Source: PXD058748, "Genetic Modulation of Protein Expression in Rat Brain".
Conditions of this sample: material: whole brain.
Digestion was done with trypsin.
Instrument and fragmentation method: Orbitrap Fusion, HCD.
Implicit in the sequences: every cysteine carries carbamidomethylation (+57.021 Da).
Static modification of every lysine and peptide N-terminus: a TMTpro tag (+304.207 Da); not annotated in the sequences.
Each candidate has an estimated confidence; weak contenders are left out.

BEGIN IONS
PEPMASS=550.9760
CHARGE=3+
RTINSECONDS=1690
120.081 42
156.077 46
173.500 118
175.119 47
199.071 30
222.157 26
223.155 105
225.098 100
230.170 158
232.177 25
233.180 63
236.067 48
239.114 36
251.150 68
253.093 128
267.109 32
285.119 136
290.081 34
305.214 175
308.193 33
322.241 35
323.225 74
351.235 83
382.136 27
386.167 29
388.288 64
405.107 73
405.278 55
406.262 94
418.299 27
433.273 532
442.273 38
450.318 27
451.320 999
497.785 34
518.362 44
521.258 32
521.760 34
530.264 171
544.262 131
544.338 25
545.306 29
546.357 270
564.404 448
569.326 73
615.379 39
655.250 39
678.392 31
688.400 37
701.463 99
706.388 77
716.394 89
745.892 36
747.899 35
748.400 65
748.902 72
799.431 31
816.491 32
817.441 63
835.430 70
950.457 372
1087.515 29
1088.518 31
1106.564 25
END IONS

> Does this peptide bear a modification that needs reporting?
No.

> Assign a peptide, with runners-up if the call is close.
1. QICEDHIK [confident, 99%]

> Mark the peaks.
451.32  y1+ +K
564.40  y2+ +I
701.46  y3+ +H
351.24  y3++
816.49  y4+ +D
433.27  b1+ +Q
546.36  b2+ +I
706.39  b3+ +C
835.43  b4+ +E
950.46  b5+ +D
1087.52  b6+ +H
544.26  b6++
405.28  a1+
518.36  a2+
678.39  a3+
223.16  internal HI-CO
225.10  internal DH-CO
251.15  internal HI
253.09  internal DH
290.08  internal CE
382.14  internal EDH
405.11  internal CED
305.21  cleaved tag
1088.52  b6+ 13C

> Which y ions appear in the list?
y1, y2, y3 and y4.

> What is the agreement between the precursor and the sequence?
Theoretical m/z = 550.9758, thus error = +0.3 ppm.

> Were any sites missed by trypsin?
No missed cleavages.

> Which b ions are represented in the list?
b1, b2, b3, b4, b5 and b6.